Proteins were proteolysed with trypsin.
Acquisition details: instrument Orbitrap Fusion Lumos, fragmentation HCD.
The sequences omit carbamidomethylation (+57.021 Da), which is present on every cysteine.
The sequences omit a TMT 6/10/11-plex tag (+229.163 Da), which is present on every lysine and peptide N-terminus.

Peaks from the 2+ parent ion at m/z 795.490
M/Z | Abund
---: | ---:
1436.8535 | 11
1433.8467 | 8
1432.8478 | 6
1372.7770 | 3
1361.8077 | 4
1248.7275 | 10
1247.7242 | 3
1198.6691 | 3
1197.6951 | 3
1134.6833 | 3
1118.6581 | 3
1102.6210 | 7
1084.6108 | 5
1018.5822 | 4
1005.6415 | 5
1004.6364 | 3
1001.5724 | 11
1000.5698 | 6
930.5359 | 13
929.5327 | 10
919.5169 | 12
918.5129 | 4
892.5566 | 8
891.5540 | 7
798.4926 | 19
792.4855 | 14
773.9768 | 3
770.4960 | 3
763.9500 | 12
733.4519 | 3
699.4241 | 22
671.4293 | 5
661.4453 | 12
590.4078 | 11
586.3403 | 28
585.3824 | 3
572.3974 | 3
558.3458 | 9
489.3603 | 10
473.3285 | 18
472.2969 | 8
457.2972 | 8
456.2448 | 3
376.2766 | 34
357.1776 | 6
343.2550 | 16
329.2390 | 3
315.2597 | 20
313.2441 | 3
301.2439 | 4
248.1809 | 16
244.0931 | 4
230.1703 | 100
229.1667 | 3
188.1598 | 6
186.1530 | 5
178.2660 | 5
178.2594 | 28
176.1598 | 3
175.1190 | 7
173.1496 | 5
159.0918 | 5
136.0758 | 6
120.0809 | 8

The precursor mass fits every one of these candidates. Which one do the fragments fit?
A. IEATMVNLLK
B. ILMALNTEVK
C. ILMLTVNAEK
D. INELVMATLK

Best fit: D
Matches (b and y ions) = 5 for A, 3 for B, 3 for C and 15 for D.

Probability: 0.99
Annotated peaks: 230.17 -> cleaved tag, 315.26 -> a1, 343.26 -> b1, 357.18 -> internal-NEL, 376.28 -> y1, 456.24 -> internal-NELV, 457.30 -> b2, 489.36 -> y2, 558.35 -> a3, 572.40 -> y3-H2O, 586.34 -> b3, 590.41 -> y3, 661.45 -> y4, 671.43 -> a4, 699.42 -> b4, 770.50 -> a5, 792.49 -> y5, 798.49 -> b5, 891.55 -> y6, 929.53 -> b6, 1000.57 -> b7, 1004.64 -> y7, 1247.72 -> y9